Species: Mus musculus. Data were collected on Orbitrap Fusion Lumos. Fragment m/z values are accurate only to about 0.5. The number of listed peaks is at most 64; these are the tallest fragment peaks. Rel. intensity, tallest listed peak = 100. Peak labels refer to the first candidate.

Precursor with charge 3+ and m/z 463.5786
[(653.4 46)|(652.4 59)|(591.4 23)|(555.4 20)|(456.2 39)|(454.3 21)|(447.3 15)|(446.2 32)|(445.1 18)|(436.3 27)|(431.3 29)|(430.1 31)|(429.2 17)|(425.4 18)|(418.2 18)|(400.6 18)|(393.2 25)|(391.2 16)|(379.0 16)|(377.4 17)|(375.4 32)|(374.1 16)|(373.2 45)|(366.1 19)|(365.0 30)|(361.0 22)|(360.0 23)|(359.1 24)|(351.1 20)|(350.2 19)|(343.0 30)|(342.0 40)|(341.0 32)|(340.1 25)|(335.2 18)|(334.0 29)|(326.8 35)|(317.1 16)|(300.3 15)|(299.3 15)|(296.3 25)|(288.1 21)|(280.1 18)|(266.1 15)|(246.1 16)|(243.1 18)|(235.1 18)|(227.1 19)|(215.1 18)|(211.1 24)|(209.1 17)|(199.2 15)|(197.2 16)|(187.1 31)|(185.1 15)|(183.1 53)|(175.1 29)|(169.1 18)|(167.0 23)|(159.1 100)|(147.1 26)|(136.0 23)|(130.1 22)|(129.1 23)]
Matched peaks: 175.1 y1 | 373.2 y3 | 187.1 b2 | 300.3 b3 | 429.2 b4 | 418.2 b8++ | 456.2 y4-H3PO4 | 555.4 y5-H3PO4 | 169.1 b2-H2O | 159.1 a2 | 374.1 y3 13C
Peptide candidates:
1) SVIEPLPVT(ph)PTR	0.98
Mods: phosphorylation on T9; Elemental formula: C59H102N15O21P; Mass error: +2.0 ppm; Bonds covered: 6 of 11; Taxon: Mus musculus; Precursor neutral mass: 1387.714 Da; Order taken from the database: S1-V2, P5-V8, P10-T11